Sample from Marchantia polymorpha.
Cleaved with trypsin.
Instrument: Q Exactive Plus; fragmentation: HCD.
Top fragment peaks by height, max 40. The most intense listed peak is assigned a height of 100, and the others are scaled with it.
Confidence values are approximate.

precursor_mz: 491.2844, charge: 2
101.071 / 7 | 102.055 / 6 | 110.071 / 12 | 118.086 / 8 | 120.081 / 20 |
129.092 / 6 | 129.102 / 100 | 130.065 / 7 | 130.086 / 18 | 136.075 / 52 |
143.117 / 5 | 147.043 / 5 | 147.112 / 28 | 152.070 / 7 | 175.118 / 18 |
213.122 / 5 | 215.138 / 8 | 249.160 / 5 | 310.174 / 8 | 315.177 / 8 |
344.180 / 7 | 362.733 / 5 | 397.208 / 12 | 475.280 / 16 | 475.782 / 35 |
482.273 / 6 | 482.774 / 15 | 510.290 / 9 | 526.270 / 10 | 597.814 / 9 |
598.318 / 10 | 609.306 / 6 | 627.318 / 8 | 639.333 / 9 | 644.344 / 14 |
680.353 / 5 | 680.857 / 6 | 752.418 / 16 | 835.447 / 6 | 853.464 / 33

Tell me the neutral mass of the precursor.
Neutral mass: 980.554 Da; formula: (m/z − 1.00728) × 2.

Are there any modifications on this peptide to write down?
No modification to report.

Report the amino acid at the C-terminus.
Lysine (K)

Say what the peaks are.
{"102.055": "imm(E)", "129.102": "y1-H2O", "130.086": "y1-NH3", "136.075": "imm(Y)", "147.112": "y1", "213.122": "b2-NH3", "310.174": "y2", "344.180": "int. TIE", "397.208": "y3", "482.273": "prec-H2O^2", "482.774": "prec-NH3^2", "510.290": "y4", "639.333": "y5", "752.418": "y6", "835.447": "b7", "853.464": "y7"}

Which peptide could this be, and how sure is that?
1. KTIEISYK, 99%

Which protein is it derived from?
C-terminal of Roc (COR) domain-containing protein (Mp_3g21060, A0AAF6B342), residues 1362 to 1369; it is shared, with other genes numbering 14.